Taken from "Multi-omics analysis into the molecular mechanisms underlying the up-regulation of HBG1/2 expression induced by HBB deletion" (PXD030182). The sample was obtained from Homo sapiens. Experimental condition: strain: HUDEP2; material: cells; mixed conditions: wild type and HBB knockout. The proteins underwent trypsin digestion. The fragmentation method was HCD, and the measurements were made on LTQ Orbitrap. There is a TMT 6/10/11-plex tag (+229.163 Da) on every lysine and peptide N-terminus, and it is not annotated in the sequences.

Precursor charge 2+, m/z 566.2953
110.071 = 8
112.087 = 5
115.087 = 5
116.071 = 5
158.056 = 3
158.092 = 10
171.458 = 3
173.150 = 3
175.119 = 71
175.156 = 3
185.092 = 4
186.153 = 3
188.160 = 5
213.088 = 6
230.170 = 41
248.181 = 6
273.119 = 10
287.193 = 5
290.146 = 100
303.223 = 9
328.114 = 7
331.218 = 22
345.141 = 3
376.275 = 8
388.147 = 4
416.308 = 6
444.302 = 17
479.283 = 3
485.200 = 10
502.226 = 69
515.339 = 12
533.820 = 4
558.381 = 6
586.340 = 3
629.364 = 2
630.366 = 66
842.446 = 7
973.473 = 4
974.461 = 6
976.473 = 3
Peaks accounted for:
175.119  y1 +R
290.146  y2 +D
502.226  y4 +PD
331.218  b1 +T
444.302  b2 +I
515.339  b3 +A
630.366  b4 +D
842.446  b6 +PD
158.092  y1-NH3
273.119  y2-NH3
388.147  y3-NH3
485.200  y4-NH3
303.223  a1
416.308  a2
185.092  internal DP-CO
213.088  internal DP
328.114  internal DPD
112.087  imm. R-NH3
230.170  cleaved tag
Best candidate: TIADPDDR
Conf.: near certain
Modifications: only the fixed ones
Chemical formula: C44[13C]4H79N12[15N]O18
Theoretical neutral mass: 1130.5771 Da
Mass error: -0.9 ppm
Cleavages seen: 6 of 7
Source protein: RNA-binding protein RO60 (RO60, P10155)
Stretches of unproven order: P5-D6